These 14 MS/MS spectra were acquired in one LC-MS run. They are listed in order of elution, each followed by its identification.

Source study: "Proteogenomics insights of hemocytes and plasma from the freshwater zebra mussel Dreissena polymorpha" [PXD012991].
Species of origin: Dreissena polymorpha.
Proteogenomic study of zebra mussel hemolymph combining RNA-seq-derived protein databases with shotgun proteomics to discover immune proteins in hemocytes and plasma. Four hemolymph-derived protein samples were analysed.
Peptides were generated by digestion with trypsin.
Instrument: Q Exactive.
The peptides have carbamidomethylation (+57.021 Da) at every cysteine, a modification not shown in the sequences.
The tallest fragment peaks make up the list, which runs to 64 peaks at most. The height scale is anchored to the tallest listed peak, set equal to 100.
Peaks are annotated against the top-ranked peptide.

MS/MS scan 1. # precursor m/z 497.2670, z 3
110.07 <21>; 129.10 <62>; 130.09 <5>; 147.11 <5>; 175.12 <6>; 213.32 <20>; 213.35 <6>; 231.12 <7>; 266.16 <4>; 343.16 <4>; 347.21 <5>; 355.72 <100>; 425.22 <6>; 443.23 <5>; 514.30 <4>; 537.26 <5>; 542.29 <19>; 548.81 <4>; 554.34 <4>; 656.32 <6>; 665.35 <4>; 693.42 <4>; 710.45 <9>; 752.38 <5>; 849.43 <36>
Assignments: 129.10 = y1-H2O, 849.43 = y8, 542.29 = b6, 425.22 = y8^2+, 752.38 = y7, 147.11 = y1, 130.09 = y1-NH3, 443.23 = b5, 537.26 = y5, 343.16 = int(AGDV), 514.30 = a6, 665.35 = y6
Peptide matches: {"KAAGDVVPSKSDTSK": 0.99}

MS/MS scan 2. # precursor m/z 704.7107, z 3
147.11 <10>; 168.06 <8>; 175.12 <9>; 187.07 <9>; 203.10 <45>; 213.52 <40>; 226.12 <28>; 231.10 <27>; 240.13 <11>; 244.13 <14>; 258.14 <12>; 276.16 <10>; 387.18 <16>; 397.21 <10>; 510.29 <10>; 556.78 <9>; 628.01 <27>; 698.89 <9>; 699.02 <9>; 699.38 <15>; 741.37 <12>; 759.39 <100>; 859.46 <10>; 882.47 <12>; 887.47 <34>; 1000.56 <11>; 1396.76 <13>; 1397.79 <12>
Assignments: 759.39 = y6, 203.10 = y3^2+, 231.10 = b2, 628.01 = y16^3+, 387.18 = y3-H2O, 244.13 = int(DK), 1396.76 = y12, 258.14 = y2-H2O, 741.37 = y6-H2O, 1000.56 = y8, 397.21 = int(PAEV), 147.11 = y1, 276.16 = y2, 510.29 = int(PAEVI), 698.89 = y12^2+
Peptide matches: {"TEDKNKPAEVIKPEKEEK": 0.90}

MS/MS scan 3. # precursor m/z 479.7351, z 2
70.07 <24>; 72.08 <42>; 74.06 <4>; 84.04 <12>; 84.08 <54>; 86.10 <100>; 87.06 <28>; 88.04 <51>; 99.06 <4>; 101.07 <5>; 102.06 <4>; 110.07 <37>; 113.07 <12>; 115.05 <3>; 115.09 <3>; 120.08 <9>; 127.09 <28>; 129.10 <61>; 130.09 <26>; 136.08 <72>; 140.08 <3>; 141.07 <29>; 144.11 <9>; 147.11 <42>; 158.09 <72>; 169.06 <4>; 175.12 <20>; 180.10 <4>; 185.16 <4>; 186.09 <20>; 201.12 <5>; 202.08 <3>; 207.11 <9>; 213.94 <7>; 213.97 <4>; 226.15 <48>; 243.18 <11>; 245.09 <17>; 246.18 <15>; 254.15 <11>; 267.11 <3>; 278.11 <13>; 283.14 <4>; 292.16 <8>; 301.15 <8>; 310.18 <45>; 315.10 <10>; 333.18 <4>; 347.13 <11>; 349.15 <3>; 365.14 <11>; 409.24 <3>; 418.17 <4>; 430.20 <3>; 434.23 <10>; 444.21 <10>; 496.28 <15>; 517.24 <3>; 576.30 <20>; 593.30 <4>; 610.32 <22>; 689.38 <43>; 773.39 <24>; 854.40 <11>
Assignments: 136.08 = Y immonium, 158.09 = a2, 129.10 = y1-H2O, 84.08 = K-NH3 immonium, 310.18 = y2, 72.08 = V immonium, 147.11 = y1, 87.06 = a1, 130.09 = y1-NH3, 773.39 = y6, 610.32 = y5, 186.09 = b2, 496.28 = y4, 365.14 = int(YNS), 347.13 = int(YNS-H2O), 301.15 = int(NSV), 292.16 = y2-H2O, 169.06 = b2-NH3, 593.30 = y5-NH3, 283.14 = int(NSV-H2O), 349.15 = b3, 409.24 = y3
Peptide matches: {"NAYNSVYK": 0.99}

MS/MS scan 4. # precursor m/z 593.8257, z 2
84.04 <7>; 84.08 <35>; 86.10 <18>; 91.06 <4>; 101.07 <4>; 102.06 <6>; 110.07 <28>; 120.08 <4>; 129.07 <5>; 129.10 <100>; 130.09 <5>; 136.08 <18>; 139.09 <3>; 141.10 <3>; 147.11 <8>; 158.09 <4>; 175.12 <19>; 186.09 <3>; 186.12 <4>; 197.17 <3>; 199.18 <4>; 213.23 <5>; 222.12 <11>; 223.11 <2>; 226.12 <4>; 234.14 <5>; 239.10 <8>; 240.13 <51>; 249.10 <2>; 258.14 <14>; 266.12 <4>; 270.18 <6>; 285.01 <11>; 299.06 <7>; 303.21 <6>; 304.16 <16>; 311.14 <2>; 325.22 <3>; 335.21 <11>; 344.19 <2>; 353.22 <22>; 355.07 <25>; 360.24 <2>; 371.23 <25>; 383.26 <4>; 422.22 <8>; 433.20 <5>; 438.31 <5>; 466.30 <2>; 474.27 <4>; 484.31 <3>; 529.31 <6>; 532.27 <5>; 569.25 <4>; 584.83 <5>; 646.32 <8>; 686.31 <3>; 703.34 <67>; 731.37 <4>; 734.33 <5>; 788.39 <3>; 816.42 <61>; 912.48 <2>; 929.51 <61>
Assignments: 703.34 = y6, 816.42 = y7, 929.51 = y8, 240.13 = b2-H2O, 84.08 = K-NH3 immonium, 371.23 = b3, 353.22 = b3-H2O, 175.12 = y1, 86.10 = L/I immonium, 304.16 = y2, 258.14 = b2, 646.32 = y5, 84.04 = E-H2O immonium, 102.06 = a1, 529.31 = y9^2+, 433.20 = y3, 532.27 = y4, 158.09 = y1-NH3, 484.31 = b4, 686.31 = y6-NH3, 466.30 = b4-H2O, 912.48 = y8-NH3
Peptide matches: {"EKLLGNVEER": 0.99}

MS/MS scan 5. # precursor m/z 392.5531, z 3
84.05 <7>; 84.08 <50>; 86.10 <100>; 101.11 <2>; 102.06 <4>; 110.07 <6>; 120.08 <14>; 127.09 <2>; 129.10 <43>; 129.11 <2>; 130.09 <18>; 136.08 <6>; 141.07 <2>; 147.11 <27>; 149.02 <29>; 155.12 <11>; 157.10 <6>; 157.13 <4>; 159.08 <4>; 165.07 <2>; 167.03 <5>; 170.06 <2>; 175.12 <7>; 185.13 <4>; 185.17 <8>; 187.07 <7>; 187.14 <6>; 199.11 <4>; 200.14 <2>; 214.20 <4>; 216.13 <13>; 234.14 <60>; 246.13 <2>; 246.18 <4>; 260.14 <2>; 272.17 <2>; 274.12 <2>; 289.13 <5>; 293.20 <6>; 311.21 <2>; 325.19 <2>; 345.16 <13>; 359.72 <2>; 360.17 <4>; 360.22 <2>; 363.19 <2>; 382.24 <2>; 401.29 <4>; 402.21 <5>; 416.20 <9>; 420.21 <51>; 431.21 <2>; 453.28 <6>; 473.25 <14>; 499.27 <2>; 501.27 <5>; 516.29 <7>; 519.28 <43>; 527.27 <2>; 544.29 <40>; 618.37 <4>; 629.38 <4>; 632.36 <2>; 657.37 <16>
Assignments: 86.10 = L/I immonium, 234.14 = y2, 420.21 = y4, 84.08 = K-NH3 immonium, 129.10 = y1-H2O, 519.28 = y5, 544.29 = b5, 147.11 = y1, 130.09 = y1-NH3, 657.37 = b6, 473.25 = b4, 216.13 = y2-H2O, 416.20 = int(CLAA), 84.05 = E-H2O immonium, 187.07 = int(GE), 516.29 = a5, 157.10 = int(VG), 289.13 = b2, 501.27 = y5-H2O, 629.38 = a6, 159.08 = int(GE-CO), 157.13 = int(LA-CO), 102.06 = E immonium, 185.13 = int(LA), 527.27 = b5-NH3, 363.19 = y3, 101.11 = a1, 260.14 = y5^2+, 632.36 = y6
Peptide matches: {"KCLAAIVGESK": 0.99}

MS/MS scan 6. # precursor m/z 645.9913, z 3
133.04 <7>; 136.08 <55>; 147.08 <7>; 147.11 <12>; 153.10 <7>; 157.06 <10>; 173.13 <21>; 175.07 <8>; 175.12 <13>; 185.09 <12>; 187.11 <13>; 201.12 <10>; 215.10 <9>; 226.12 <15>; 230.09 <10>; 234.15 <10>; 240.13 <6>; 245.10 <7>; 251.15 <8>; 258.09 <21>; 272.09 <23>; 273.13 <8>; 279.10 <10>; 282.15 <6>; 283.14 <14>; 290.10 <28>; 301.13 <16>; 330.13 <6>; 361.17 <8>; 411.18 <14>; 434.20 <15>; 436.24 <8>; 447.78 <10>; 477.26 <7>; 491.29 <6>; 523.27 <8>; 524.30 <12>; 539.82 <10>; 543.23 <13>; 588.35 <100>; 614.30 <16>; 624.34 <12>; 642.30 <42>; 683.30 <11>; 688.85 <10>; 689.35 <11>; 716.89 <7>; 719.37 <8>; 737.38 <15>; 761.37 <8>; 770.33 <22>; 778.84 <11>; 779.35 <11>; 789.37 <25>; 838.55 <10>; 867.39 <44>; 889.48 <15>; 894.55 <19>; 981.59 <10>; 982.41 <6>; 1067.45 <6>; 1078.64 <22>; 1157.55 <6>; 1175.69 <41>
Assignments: 588.35 = y12^2+, 1175.69 = y12, 290.10 = b3, 272.09 = b3-H2O, 1078.64 = y11, 894.55 = y9, 283.14 = int(PGGA), 147.11 = y1, 157.06 = b2-H2O, 447.78 = y9^2+, 201.12 = y2-NH3, 981.59 = y10, 539.82 = y11^2+, 175.07 = b2, 716.89 = y14^2+, 147.08 = a2, 133.04 = C(cam) immonium, 491.29 = y10^2+, 282.15 = int(PPS), 330.13 = int(DVD)
Peptide matches: {"SSDVDPCPPSPIVRPGGAK": 0.90}

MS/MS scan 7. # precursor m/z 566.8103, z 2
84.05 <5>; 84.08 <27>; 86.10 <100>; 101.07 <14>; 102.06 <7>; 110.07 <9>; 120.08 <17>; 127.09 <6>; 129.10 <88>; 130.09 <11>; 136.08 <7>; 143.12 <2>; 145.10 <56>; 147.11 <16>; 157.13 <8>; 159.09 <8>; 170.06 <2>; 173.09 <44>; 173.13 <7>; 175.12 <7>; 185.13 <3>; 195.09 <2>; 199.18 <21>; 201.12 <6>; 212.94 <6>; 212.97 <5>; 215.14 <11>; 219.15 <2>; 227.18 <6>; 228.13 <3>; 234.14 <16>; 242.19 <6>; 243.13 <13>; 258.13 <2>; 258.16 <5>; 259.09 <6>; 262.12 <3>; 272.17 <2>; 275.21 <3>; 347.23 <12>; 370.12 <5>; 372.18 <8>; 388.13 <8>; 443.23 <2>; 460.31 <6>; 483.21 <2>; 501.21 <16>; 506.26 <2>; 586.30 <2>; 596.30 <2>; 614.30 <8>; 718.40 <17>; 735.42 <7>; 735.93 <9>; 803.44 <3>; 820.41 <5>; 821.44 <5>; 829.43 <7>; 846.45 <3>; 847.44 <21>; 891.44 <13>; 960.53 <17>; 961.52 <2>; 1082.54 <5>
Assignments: 86.10 = L/I immonium, 129.10 = y1-H2O, 145.10 = a2, 173.09 = b2, 84.08 = K-NH3 immonium, 199.18 = int(II-CO), 847.44 = y7, 718.40 = y6, 960.53 = y8, 147.11 = y1, 234.14 = y2, 243.13 = int(LE), 347.23 = y3, 215.14 = int(LE-CO), 130.09 = y1-NH3, 372.18 = int(LEE), 388.13 = int(EEE), 157.13 = int(AL-CO), 102.06 = E immonium, 173.13 = int(IS-CO), 829.43 = y7-H2O, 227.18 = int(II), 259.09 = int(EE), 460.31 = y4, 201.12 = int(IS), 84.05 = E-H2O immonium, 370.12 = int(EEE-H2O), 185.13 = int(AL)
Peptide matches: {"TALEEEIISK": 0.99}

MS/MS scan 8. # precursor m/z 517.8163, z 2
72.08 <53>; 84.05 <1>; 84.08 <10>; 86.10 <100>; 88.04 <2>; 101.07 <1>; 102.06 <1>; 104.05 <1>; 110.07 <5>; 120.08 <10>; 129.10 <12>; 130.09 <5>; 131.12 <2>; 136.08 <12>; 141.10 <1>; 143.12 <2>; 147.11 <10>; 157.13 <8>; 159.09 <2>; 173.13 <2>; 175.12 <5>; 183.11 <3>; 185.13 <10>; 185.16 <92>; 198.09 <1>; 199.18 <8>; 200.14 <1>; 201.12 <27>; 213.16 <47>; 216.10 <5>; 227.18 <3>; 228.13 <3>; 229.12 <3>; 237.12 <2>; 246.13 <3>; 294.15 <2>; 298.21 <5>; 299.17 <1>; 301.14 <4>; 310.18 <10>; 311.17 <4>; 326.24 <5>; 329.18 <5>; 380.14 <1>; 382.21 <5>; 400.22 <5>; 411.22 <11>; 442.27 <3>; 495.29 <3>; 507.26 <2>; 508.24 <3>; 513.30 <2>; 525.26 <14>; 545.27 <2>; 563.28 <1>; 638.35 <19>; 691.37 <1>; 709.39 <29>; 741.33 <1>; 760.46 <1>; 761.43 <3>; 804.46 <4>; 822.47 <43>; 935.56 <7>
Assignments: 86.10 = L/I immonium, 185.16 = a2, 72.08 = V immonium, 213.16 = b2, 822.47 = y7, 709.39 = y6, 638.35 = y5, 525.26 = y4, 129.10 = y1-H2O, 136.08 = Y immonium, 411.22 = y3, 310.18 = y2, 147.11 = y1, 84.08 = K-NH3 immonium, 185.13 = int(LA), 199.18 = int(LL-CO), 157.13 = int(LA-CO), 935.56 = y8, 216.10 = int(NT), 130.09 = y1-NH3, 298.21 = int(LLA), 329.18 = int(LNT), 326.24 = b3, 400.22 = int(ALNT), 311.17 = int(LNT-H2O), 804.46 = y7-H2O, 228.13 = int(LN), 227.18 = int(LL), 508.24 = y4-NH3, 507.26 = y4-H2O, 299.17 = int(ALN), 691.37 = y6-H2O, 200.14 = int(LN-CO), 198.09 = int(NT-H2O)
Peptide matches: {"VLLALNTYK": 0.99}

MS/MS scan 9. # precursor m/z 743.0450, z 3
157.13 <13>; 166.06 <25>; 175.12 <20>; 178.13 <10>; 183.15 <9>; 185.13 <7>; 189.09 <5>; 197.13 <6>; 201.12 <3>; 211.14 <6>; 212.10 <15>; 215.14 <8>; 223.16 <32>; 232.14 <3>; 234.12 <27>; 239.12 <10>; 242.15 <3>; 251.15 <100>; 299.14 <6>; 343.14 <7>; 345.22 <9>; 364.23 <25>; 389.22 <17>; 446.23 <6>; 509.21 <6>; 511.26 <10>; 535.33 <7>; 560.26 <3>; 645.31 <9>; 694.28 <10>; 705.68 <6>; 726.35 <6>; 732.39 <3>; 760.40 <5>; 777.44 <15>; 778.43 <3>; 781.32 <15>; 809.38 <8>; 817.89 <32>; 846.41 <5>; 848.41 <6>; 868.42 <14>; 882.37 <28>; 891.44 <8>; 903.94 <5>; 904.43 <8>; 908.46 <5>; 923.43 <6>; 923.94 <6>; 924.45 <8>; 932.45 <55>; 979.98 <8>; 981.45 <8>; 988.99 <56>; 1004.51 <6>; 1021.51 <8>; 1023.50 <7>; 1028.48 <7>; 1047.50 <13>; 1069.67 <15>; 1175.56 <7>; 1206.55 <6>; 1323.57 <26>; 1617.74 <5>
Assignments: 251.15 = b2, 988.99 = y18^2+, 932.45 = y17^2+, 223.16 = a2, 817.89 = y14^2+, 364.23 = b3, 175.12 = y1, 389.22 = y6^2+, 777.44 = y6, 212.10 = int(PN), 868.42 = y15^2+, 511.26 = y8^2+, 345.22 = y3, 809.38 = y14-NH3^2+, 979.98 = y18-H2O^2+, 1021.51 = y8, 904.43 = y16^2+ isotope, 1206.55 = y10-NH3, 299.14 = int(PNS), 903.94 = y16^2+, 1617.74 = y14-NH3, 201.12 = int(SL), 242.15 = int(LGA), 560.26 = y9-NH3^2+, 232.14 = y2
Peptide matches: {"LHLGATPNSLSDEDFRELGR": 0.99}

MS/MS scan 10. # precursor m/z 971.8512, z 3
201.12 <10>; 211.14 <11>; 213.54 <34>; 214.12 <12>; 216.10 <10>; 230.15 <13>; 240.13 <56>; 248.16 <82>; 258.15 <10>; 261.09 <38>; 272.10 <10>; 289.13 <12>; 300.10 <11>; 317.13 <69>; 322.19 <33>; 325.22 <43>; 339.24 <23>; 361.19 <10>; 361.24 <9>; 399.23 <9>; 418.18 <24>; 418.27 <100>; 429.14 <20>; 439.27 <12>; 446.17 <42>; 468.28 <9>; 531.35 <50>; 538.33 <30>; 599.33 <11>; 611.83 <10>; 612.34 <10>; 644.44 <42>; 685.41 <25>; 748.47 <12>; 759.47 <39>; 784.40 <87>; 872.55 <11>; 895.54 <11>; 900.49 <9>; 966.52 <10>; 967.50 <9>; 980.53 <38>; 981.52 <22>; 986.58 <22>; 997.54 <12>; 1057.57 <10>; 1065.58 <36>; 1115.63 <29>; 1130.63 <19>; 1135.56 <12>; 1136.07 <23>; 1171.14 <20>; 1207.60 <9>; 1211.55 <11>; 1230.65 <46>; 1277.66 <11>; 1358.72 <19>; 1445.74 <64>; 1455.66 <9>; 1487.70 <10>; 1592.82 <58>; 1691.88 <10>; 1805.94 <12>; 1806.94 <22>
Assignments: 418.27 = y4, 784.40 = b7, 248.16 = y2, 317.13 = b3, 1445.74 = y13, 1592.82 = y14, 240.13 = int(EK-H2O), 531.35 = y5, 1230.65 = y11, 325.22 = int(PVK), 644.44 = y6, 446.17 = b4, 759.47 = y7, 261.09 = int(ME), 980.53 = b9, 1065.58 = y19^2+, 538.33 = int(PVKNV), 1115.63 = y10, 685.41 = int(PVKNVF), 418.18 = a4, 1136.07 = b20^2+ isotope, 339.24 = int(KPI), 986.58 = y9, 1806.94 = y16 isotope, 429.14 = b4-NH3, 1358.72 = y12, 230.15 = y2-H2O, 439.27 = int(PVKN), 1805.94 = y16, 289.13 = a3, 1135.56 = b20^2+, 214.12 = int(NV), 211.14 = int(PI), 300.10 = b3-NH3, 872.55 = y8, 258.15 = int(EK), 611.83 = b11^2+, 216.10 = int(SQ), 201.12 = y4-NH3^2+, 361.19 = int(NVF), 1691.88 = y15, 399.23 = int(DIIG), 967.50 = y17^2+, 361.24 = y3, 468.28 = int(EKPI)
Peptide matches: {"ANMEKPIPVKNVFSQDENIDIIGITK": 0.99}

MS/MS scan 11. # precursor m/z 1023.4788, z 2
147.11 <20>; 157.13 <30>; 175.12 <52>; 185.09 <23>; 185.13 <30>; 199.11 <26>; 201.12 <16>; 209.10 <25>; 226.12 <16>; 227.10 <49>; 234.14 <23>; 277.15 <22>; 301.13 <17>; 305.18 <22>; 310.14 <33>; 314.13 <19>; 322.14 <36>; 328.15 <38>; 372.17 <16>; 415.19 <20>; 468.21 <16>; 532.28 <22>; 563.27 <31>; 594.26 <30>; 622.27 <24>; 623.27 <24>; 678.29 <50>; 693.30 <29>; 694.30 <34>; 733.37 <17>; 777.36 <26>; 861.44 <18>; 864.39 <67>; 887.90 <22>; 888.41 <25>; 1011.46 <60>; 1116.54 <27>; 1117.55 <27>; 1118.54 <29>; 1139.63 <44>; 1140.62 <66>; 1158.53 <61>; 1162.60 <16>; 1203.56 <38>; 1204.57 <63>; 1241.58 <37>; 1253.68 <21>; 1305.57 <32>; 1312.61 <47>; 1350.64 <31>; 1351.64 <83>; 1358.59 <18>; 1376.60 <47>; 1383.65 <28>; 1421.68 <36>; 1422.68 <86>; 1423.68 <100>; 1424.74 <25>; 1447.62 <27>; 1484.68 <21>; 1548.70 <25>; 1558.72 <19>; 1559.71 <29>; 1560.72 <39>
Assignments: 864.39 = y8, 1158.53 = y10, 1011.46 = y9, 678.29 = y6, 1312.61 = y12-CH4SO, 1376.60 = y12, 328.15 = int(PET), 310.14 = int(PET-H2O), 1305.57 = y11, 563.27 = y5, 1350.64 = b13-H2O, 157.13 = a2, 185.13 = b2, 1447.62 = y13, 777.36 = y7, 888.41 = b9, 1548.70 = y14, 234.14 = y2, 305.18 = y3, 887.90 = y16^2+, 1484.68 = y14-CH4SO, 147.11 = y1, 314.13 = int(SPE), 1358.59 = y12-H2O
Peptide matches: {"ALSPETAAM[Oxidation]FFSVDEEASK": 0.90}

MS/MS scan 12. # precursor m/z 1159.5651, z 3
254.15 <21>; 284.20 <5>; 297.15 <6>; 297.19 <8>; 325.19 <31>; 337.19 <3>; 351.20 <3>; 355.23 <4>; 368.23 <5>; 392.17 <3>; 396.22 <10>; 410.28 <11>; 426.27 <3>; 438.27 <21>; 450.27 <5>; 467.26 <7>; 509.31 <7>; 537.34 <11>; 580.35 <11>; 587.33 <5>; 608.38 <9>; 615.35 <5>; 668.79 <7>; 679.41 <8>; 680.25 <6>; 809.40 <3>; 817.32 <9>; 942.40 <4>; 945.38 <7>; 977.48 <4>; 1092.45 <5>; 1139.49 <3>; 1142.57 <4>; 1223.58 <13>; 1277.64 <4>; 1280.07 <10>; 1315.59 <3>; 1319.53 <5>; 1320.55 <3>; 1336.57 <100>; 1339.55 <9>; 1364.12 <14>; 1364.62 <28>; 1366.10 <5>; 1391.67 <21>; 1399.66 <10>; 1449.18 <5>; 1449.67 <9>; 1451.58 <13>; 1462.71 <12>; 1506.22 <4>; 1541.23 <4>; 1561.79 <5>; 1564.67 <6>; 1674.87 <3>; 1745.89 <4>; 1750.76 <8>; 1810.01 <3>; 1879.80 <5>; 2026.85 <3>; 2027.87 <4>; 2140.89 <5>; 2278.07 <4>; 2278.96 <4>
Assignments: 1336.57 = y10, 325.19 = int(APGV), 1364.62 = y22^2+ isotope, 254.15 = int(PGV), 438.27 = int(PGVAL), 1364.12 = y22^2+, 1451.58 = y11, 537.34 = int(PGVALV), 580.35 = b7, 1280.07 = y20^2+, 1399.66 = y23^2+, 396.22 = b5, 817.32 = y6, 1449.67 = y24^2+ isotope, 1750.76 = y13, 679.41 = b8, 668.79 = y10^2+, 945.38 = y7, 467.26 = b6, 1564.67 = y12, 297.15 = b4, 680.25 = y5, 284.20 = int(VAL), 1092.45 = y8, 1319.53 = y10-NH3, 2140.89 = y16, 587.33 = int(PAPALH), 1879.80 = y14, 450.27 = int(PAPAL), 1449.18 = y24^2+, 355.23 = int(ALVA), 1541.23 = y26^2+, 1139.49 = y17^2+, 1315.59 = y21^2+, 2026.85 = y15, 337.19 = int(APAP), 392.17 = y3
Peptide matches: {"AAPGVALVAPAPALHNFEWLDPFFQHCQGCR": 0.99}

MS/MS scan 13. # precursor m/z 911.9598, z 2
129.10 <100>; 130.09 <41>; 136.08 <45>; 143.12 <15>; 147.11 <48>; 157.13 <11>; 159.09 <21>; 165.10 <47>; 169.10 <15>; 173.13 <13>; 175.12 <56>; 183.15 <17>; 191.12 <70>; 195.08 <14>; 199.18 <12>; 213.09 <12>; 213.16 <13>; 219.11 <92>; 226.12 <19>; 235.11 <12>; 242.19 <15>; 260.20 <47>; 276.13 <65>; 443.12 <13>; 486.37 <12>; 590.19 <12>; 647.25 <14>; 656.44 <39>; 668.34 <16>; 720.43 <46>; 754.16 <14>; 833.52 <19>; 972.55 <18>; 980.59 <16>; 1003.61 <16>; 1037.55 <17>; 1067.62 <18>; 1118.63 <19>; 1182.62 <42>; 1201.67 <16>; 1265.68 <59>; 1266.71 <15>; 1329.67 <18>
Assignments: 129.10 = y1-H2O, 219.11 = b2, 191.12 = a2, 1265.68 = y11-CH4SO, 147.11 = y1, 260.20 = y2, 720.43 = y6, 1182.62 = y10, 130.09 = y1-NH3, 656.44 = y6-CH4SO, 833.52 = y7, 1329.67 = y11, 1067.62 = y9, 980.59 = y8, 242.19 = y2-H2O, 486.37 = y4
Peptide matches: {"AFFQM[Oxidation]DSFLSM[Oxidation]LILK": 0.99}

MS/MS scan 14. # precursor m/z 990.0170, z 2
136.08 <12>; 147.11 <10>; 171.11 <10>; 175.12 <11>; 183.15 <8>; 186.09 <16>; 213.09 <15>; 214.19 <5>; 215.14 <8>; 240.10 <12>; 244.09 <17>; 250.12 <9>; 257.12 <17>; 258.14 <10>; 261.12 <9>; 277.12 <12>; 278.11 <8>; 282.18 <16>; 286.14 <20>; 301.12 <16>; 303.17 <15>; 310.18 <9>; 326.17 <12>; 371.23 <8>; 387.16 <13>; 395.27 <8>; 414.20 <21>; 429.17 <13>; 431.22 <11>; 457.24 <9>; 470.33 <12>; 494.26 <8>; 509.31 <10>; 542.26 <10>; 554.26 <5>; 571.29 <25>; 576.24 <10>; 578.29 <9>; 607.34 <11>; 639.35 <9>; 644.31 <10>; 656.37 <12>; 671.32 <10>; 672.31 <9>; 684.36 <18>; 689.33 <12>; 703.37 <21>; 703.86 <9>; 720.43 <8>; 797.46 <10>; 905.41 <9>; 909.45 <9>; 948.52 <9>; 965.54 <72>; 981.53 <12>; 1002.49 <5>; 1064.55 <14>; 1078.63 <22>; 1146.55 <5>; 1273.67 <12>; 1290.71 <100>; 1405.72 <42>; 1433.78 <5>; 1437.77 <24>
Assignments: 1290.71 = y11, 965.54 = y8, 571.29 = y4, 1437.77 = y12, 1078.63 = y9, 414.20 = b4, 286.14 = b3, 244.09 = int(DQ), 257.12 = int(QQ), 301.12 = int(GDQ), 282.18 = int(IPA), 213.09 = int(PD), 429.17 = int(GDQQ), 689.33 = b6, 1273.67 = y11-NH3, 656.37 = int(PALLNF), 136.08 = Y immonium, 326.17 = int(PDI), 607.34 = int(PDIPAL), 671.32 = b6-H2O, 258.14 = a3, 147.11 = y1, 542.26 = b5, 171.11 = b2, 509.31 = int(PALLN), 797.46 = y6, 457.24 = y3, 310.18 = y2, 948.52 = y8-NH3, 395.27 = int(IPAL), 494.26 = int(PDIPA), 554.26 = y4-NH3
Peptide matches: {"IGDQQFPDIPALLNFYK": 0.99}